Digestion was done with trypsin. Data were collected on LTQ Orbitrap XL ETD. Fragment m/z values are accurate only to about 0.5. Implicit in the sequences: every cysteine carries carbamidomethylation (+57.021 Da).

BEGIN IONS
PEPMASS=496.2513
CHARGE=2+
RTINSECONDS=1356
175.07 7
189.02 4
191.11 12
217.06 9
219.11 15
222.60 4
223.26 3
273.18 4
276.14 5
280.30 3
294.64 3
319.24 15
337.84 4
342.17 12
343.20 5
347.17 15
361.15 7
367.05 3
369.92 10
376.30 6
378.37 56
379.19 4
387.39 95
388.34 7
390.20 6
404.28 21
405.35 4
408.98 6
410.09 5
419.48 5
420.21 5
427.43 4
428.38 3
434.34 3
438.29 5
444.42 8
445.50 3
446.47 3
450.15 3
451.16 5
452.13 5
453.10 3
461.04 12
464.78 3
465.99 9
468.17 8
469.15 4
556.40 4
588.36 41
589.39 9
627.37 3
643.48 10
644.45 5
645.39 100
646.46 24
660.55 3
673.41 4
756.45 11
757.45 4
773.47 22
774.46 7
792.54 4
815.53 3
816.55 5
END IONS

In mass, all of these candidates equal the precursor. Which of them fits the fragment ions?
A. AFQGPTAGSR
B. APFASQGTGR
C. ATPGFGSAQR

A - AFQGPTAGSR. Matches (b and y ions) = 13 for A, 4 for B and 3 for C.

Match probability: 99%
Annotation: y_1 = 175.07 | a_2 = 191.11 | b_2 = 219.11 | y_3 or a_3 = 319.24 | b_3 = 347.17 | a_4 = 376.30 | y_8-H2O^2 = 378.37 | y_8^2 = 387.39 | y_4 = 390.20 | b_4 = 404.28 | b_4 iso1 = 405.35 | y_9^2 = 461.04 | y_6 = 588.36 | y_6 iso1 = 589.39 | y_7-H2O = 627.37 | y_7 = 645.39 | y_7 iso1 = 646.46 | b_7 = 673.41 | y_8-NH3 = 756.45 | y_8-NH3 iso1 = 757.45 | y_8 = 773.47 | y_8 iso1 = 774.46